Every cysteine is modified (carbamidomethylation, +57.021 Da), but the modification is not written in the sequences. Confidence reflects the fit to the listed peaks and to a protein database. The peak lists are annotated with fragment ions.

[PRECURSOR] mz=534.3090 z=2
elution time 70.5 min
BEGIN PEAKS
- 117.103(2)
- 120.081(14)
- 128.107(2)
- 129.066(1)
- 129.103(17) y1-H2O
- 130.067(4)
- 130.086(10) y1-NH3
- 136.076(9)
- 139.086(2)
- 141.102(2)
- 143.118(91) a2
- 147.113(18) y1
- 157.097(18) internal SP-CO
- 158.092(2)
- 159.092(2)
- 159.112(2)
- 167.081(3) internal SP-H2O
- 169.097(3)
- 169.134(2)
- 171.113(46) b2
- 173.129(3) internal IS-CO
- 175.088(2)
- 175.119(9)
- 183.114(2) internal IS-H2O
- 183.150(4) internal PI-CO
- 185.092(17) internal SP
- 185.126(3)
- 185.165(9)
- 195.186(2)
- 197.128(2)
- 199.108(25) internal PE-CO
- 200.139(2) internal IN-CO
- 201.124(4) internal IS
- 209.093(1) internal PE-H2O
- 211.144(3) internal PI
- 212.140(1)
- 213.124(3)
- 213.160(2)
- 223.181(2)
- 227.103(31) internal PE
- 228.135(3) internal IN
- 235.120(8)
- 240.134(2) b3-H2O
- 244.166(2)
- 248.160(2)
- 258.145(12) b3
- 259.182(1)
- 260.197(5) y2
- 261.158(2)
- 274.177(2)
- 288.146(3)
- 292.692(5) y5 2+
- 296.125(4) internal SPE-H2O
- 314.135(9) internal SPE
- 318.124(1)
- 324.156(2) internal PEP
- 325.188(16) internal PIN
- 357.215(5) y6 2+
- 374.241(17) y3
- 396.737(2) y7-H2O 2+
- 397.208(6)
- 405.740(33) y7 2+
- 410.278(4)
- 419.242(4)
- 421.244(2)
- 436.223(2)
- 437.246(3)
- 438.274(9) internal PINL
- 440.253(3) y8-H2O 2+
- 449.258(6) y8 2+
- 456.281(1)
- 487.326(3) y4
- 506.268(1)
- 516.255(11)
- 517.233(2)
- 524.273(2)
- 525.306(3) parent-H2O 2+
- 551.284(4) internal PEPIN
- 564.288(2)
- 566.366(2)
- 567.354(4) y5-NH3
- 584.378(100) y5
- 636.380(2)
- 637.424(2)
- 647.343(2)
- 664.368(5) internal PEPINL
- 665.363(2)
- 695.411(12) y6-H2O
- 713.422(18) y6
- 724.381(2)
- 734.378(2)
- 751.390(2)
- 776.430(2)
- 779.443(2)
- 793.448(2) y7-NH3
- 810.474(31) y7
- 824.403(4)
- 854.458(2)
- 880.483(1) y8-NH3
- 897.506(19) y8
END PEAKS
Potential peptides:
1. GISPEPINLK (0.99)
Modified residues: none; Elemental formula: C48H82N12O15; Calculated monoisotopic mass: 1066.6023 Da; Error: +1.1 ppm; Matched intensity: 79%; Bonds covered: 8 of 9; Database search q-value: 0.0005; Order not fixed by the main ion series: G1-I2

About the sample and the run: The sample material stems from Bombyx mori. The sample: material: whole animal; time: egg, freshly laid (white); stage: egg. The digest was prepared with trypsin. The instrument was Orbitrap Exploris 480, and the fragmentation method was HCD.